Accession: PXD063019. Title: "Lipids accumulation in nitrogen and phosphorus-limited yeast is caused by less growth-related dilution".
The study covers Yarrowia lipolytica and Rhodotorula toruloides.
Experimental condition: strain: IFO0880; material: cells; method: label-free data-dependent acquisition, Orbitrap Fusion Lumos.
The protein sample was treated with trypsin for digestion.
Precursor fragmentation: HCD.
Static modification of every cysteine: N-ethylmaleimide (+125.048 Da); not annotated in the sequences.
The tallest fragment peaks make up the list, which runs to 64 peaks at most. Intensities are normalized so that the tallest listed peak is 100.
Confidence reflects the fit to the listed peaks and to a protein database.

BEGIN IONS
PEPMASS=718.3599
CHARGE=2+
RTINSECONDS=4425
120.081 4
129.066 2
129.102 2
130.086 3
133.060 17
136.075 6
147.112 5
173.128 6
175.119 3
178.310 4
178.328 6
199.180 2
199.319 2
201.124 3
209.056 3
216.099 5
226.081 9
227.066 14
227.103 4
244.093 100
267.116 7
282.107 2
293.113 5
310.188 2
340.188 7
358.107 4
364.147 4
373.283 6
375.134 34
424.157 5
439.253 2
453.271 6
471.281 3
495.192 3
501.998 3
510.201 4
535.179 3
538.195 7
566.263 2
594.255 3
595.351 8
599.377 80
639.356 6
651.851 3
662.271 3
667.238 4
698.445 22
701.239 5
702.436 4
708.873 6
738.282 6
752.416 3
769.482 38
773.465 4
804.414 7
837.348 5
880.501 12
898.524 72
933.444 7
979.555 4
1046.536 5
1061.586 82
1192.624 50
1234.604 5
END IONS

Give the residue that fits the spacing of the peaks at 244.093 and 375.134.
Spacing 131.041 -> methionine (M), residue mass 131.040.

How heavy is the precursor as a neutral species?
1434.705 Da, obtained as 2 × (m/z − 1.00728).

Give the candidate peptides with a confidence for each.
DQMYEAVPELLK (99%)

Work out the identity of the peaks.
y(1)-H2O = 129.10, y(1)-NH3 = 130.09, imm. Y = 136.08, y(1) = 147.11, a(2) = 216.10, b(2)-H2O = 226.08, b(2)-NH3 = 227.07, PE internal = 227.10, b(2) = 244.09, YE internal = 293.11, PEL internal = 340.19, b(3)-NH3 = 358.11, y(3) = 373.28, b(3) = 375.13, MYE internal = 424.16, VPEL internal = 439.25, PELL internal = 453.27, MYEA internal = 495.19, a(4) = 510.20, b(4) = 538.20, y(5) = 599.38, b(5) = 667.24, y(6) = 698.45, b(6) = 738.28, y(7) = 769.48, b(7) = 837.35, y(8) = 898.52, y(9) = 1061.59, y(10) = 1192.62

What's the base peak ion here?
m/z: 244.093 | Ion: b(2) | Description: the first 2 residues (DQ), charge 1+

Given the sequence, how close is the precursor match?
Theoretical m/z = 718.3605, thus error = -0.8 ppm.